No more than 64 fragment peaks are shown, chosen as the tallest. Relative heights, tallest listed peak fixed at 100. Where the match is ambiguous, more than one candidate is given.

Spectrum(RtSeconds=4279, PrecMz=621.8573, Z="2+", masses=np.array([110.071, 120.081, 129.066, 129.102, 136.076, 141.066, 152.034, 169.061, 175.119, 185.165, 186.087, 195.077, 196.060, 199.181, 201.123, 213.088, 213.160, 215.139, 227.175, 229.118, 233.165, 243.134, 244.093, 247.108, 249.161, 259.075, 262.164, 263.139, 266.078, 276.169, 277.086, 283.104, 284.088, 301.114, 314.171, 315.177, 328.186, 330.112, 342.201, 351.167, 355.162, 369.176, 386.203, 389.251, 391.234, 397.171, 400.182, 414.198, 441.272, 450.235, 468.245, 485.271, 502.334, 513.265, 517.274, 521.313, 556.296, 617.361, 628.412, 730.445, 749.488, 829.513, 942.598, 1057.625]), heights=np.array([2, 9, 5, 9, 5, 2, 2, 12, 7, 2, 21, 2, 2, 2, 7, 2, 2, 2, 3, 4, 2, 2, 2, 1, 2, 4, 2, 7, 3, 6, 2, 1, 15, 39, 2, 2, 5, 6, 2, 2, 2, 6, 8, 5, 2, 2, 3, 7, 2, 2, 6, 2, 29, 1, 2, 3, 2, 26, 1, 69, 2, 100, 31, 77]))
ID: GQDIVLDILTR, secure
Mods: none; Molecular formula: C54H95N15O18; Monoisotopic mass: 1241.6980 Da; Error: +1.7 ppm; Backbone bonds with an ion: 9 of 10; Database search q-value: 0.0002; Precursor neutral mass: 1241.700 Da; Termini: one end was not made by the enzyme; Residues whose order the peaks leave open: G1-Q2
Fragment matches: 829.513: y(7), 1057.625: y(9), 730.445: y(6), 301.114: b(3), 942.598: y(8), 502.334: y(4), 617.361: y(5), 186.087: b(2), 284.088: b(3)-NH3, 169.061: b(2)-NH3, 386.203: a(4), 201.123: DI-CO internal, 414.198: b(4), 175.119: y(1), 276.169: y(2), 389.251: y(3), 328.186: DIV internal, 229.118: DI internal, 227.175: IL internal, 244.093: QD internal, 185.165: IV-CO internal, 215.139: LT internal, 485.271: a(5), 342.201: LDI internal, 397.171: b(4)-NH3, 213.160: IV internal, 441.272: DIVL internal, 199.181: IL-CO internal, 283.104: b(3)-H2O, 513.265: b(5)

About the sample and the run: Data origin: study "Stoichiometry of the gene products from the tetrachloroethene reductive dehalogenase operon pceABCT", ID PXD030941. The sample was digested using trypsin. Instrument of acquisition: Orbitrap Exploris 480.